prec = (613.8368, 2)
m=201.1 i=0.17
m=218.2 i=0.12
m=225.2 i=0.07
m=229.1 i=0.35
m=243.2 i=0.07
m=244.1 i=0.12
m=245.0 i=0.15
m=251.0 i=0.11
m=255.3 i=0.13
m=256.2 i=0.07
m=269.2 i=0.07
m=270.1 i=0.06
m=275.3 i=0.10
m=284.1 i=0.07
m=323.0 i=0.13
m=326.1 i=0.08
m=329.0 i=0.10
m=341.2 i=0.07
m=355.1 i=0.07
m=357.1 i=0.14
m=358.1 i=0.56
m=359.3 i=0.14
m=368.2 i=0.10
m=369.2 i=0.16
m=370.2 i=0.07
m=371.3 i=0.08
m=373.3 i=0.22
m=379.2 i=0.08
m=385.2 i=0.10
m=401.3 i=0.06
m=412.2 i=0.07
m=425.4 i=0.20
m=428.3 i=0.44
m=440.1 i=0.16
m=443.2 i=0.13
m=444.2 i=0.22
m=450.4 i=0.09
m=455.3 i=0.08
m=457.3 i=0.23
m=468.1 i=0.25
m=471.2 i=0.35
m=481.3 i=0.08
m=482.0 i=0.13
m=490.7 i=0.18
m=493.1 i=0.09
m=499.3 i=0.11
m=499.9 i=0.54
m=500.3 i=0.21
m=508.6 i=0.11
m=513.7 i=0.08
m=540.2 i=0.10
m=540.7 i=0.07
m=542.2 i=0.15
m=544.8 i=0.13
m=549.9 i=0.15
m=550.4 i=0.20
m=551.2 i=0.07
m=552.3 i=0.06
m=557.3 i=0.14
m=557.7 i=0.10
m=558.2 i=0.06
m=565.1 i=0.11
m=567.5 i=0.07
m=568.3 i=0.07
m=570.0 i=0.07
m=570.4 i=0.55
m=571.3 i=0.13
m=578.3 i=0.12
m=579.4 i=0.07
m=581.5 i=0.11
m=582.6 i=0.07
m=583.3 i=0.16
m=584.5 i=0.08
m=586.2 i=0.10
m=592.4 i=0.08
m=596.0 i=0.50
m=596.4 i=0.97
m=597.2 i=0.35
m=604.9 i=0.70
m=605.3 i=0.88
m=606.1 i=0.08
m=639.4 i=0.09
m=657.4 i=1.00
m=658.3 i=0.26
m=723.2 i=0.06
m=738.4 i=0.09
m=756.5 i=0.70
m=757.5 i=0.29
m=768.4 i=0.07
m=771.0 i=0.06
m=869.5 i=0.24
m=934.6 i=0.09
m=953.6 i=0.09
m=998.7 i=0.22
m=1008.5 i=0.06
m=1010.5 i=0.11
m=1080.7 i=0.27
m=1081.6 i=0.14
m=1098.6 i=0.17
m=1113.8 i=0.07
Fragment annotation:
275.3 y2 +KK
412.2 y3 +H
570.4 y5 +GT
657.4 y6 +S
756.5 y7 +V
869.5 y8 +I
998.7 y9 +E
499.9 y9^2
557.3 y10^2 +D
229.1 b2 +ID
358.1 b3 +E
471.2 b4 +I
1080.7 b10
934.6 b9-H2O
201.1 a2
443.2 a4
639.4 b6-H2O or y6-H2O
604.9 precursor-H2O^2
359.3 b3 iso1
571.3 y5 iso1
658.3 y6 iso1
757.5 y7 iso1
1081.6 b10 iso1
Possible sequences:
  IDEIVSGTHKK 99%
Modifications: none
Precursor error: -6.2 ppm
Cleavages seen: 9 of 10
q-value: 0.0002
From protein: T-complex protein 1 subunit gamma (AB1Y20_007381, A0AB34IXD6)
Protein positions: 521-531
Species: Prymnesium parvum
Residues the ladder does not order: G7-T8

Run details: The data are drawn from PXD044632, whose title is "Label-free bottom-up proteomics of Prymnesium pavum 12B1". Source organism: Prymnesium parvum. Sample conditions: strain: 12B1; material: lyophilized cell pellet; extract: tryptic peptides (urea/SDS lysate). Digestion: trypsin. Recorded with CID fragmentation (instrument: Orbitrap Fusion). Fragments were measured at unit resolution, so match them within 0.5 m/z.